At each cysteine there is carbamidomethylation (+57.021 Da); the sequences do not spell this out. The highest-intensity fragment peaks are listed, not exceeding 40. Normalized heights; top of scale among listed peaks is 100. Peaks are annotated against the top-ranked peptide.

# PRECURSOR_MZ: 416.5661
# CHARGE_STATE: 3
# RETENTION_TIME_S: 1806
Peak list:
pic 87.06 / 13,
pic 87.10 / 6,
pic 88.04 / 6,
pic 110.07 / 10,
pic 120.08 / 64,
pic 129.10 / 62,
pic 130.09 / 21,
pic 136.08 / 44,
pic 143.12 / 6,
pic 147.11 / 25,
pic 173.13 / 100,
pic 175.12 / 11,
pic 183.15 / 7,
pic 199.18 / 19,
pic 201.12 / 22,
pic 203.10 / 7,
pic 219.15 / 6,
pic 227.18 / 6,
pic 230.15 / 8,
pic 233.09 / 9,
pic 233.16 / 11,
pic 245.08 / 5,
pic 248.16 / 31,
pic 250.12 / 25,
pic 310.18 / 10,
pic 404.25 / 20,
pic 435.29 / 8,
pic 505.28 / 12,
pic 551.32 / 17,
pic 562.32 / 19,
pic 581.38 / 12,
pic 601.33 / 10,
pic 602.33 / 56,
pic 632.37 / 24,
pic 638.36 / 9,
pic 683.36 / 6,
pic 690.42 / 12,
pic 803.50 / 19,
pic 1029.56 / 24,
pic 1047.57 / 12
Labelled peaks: 147.11 (y1), 248.16 (y2), 562.32 (y5), 690.42 (y6), 803.50 (y7), 1047.57 (y9), 201.12 (b2), 129.10 (y1-H2O), 130.09 (y1-NH3), 230.15 (y2-H2O), 1029.56 (y9-H2O), 173.13 (a2), 87.06 (N immonium), 88.04 (D immonium)
Top candidate: SIEDLKNTVTK, confident
Modified residues: none | Calculated monoisotopic mass: 1246.6769 Da | Share of listed intensity explained: 47% | Bonds covered: 6 of 10 | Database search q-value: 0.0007 | Source protein: Adenylate kinase (ADK1, Q5A4Q1) | Location: 2-12 | Species: Candida albicans | Precursor neutral mass: 1246.676 Da

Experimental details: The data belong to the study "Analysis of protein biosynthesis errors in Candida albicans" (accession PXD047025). organism=Candida albicans. The study develops mass spectrometry and bioinformatics pipelines to detect low-level amino acid misincorporation across the Candida albicans proteome. It compares a wild-type strain with an engineered strain that misincorporates leucine at high levels at CUG codons. Each lysate was split into 8 gel fractions, and the fractions were reinjected using exclusion lists. Conditions of this sample: strain: T0; genotype: wild type; material: cells; medium: YPD; time: exponential phase (OD 1.0-1.5). Proteins were proteolysed with trypsin. The measurements were made on Q Exactive.